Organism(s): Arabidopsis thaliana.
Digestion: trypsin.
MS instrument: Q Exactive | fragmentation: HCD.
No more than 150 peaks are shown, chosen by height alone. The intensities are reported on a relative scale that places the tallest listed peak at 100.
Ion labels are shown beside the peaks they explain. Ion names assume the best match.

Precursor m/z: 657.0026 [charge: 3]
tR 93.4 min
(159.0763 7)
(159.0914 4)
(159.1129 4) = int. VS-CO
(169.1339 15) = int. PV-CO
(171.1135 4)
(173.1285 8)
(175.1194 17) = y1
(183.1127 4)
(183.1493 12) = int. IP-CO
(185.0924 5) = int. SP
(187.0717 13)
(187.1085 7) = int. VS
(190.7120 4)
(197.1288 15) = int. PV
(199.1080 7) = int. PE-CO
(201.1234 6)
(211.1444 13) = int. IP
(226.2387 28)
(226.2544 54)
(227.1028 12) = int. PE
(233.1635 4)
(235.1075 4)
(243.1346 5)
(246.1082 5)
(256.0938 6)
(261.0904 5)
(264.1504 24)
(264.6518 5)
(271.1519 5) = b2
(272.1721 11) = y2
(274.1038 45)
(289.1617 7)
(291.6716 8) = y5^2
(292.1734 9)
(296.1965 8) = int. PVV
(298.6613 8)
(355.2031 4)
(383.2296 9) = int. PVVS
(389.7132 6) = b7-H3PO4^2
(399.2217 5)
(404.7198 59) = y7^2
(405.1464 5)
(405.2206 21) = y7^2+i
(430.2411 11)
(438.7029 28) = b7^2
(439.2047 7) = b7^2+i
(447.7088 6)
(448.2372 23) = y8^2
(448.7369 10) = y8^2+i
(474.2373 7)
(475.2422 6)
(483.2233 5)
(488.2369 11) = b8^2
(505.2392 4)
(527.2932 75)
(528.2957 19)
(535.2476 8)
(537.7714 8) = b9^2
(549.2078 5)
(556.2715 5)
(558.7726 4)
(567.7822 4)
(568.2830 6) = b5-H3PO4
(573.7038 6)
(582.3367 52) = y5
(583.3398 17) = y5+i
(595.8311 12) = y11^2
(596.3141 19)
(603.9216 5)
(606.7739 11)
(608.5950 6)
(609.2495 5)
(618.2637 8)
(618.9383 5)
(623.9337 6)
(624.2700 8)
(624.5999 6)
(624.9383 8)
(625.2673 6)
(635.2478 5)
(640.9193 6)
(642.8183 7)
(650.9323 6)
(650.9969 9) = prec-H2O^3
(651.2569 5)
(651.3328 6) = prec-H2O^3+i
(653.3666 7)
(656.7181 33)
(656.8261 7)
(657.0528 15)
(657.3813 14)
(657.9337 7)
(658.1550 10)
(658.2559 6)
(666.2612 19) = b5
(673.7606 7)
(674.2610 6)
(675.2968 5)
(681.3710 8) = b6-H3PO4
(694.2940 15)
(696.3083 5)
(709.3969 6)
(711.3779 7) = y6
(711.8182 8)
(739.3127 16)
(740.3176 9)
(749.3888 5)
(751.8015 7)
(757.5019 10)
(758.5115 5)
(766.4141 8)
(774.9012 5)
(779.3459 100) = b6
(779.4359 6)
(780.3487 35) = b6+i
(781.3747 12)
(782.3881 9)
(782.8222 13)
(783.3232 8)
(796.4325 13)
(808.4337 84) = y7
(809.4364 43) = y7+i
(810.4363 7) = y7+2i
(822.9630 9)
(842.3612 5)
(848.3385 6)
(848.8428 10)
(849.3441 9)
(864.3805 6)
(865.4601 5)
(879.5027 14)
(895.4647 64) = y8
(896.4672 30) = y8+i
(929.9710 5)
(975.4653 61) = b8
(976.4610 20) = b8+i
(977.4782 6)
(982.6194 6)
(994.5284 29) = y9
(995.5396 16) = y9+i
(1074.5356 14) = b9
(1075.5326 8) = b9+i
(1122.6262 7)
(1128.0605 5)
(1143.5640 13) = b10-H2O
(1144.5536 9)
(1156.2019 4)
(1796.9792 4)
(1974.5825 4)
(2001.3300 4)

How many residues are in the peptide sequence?
A total of 17 residues.

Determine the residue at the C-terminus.
Arginine, R.

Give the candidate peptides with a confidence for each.
RNS(+79.97)LDIPVVSPEPNVPR
Reliability: confident, 99%

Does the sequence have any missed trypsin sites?
1 altogether: after R1.

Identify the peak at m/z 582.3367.
The ion y5 gives the peak at m/z 582.3367; it corresponds to the last 5 residues (PNVPR), charge 1+.

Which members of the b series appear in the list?
b2, b5, b6, b7, b8 and b9.